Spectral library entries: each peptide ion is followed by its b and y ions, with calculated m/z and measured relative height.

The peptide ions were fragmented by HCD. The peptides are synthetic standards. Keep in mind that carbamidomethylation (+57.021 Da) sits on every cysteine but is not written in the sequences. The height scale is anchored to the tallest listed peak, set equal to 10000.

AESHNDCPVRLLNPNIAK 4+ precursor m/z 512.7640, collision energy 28
859.407   400 [b15++] | 814.278   1000 [b7] | 812.435   2100 [y14++] |
755.414   800 [y13++] | 753.860   4199 [b13++] | 697.900   700 [y12++] |
696.838   2100 [b12++] | 659.671   2100 [y17+++] | 656.373   800 [y6] |
654.248   1000 [b6] | 640.296   3501 [b11++] | 617.885   10000 [y11++] |
616.656   6899 [y16+++] | 587.646   1600 [y15+++] | 583.754   1300 [b10++] |
569.359   500 [y10++] | 542.330   3301 [y5] | 539.221   400 [b5] |
519.825   500 [y9++] | 445.277   800 [y4] | 425.178   400 [b4] |
412.259   900 [y11+++] | 407.643   500 [b7++] | 389.505   400 [b10+++] |
331.234   1000 [y3] | 327.628   600 [b6++] | 271.668   3999 [y5++] |
218.150   1801 [y2] | 201.087   1899 [b2] | 147.113   2300 [y1]

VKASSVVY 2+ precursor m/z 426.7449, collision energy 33
671.409   500 [b7] | 572.340   3000 [b6] | 473.272   1100 [b5] |
386.240   4199 [b4] | 299.208   500 [b3] | 281.150   900 [y2] |
228.171   200 [b2] | 182.081   10000 [y1]

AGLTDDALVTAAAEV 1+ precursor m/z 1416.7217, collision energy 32
957.489   1400 [b10] | 856.441   2900 [b9] | 757.373   7100 [b8] |
644.289   10000 [b7] | 573.251   4500 [b6] | 458.225   1600 [b5] |
343.198   2800 [b4] | 242.150   800 [b3]

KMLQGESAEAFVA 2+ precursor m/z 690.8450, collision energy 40
1192.567   1096 [b11] | 1045.498   9318 [b10] | 974.461   10000 [b9] |
845.419   6301 [b8] | 774.381   3562 [b7] | 687.349   3288 [b6] |
558.307   1233 [b5] | 501.285   2467 [b4] | 387.694   685 [b7++] |
373.227   1781 [b3] | 260.143   822 [b2] | 189.123   9592 [y2]